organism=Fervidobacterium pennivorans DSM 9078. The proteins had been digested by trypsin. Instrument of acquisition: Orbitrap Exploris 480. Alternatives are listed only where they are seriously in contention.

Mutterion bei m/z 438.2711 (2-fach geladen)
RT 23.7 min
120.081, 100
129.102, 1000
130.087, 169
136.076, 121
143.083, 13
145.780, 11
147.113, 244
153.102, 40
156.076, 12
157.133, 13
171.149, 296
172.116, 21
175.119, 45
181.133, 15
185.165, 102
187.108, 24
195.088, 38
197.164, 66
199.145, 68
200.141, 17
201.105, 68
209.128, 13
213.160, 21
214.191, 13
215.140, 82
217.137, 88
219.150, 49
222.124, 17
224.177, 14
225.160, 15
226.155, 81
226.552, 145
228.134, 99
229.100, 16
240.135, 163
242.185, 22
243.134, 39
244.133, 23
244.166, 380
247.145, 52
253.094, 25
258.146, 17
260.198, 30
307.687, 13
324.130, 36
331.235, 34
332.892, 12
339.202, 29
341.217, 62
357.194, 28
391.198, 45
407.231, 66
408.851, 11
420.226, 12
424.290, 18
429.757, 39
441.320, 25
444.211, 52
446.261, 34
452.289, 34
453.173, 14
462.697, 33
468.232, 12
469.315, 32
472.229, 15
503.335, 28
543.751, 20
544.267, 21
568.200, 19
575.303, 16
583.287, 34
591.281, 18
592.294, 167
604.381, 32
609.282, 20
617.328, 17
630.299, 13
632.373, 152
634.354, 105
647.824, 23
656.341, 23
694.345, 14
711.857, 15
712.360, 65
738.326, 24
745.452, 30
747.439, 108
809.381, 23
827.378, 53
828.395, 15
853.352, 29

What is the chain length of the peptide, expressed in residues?
It has 7 residues.

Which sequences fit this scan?
KINIYPK
Chance of being right: 95%

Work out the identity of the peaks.
y1-18 at 129.102, y1-17 at 130.087, Y immonium at 136.076, y1 at 147.113, a2 at 214.191, b2-18 at 224.177, b2-17 at 225.160, b4-18(2+) at 226.155, b2 at 242.185, y2 at 244.166, b5-18(2+) at 307.687, b3-17 at 339.202, int INI at 341.217, int NIY at 391.198, y3 at 407.231, precursor-17(2+) at 429.757, a4 at 441.320, b4-17 at 452.289, b4 at 469.315, a5 at 604.381, y5-17 at 617.328, b5 at 632.373, y5 at 634.354, y6 at 747.439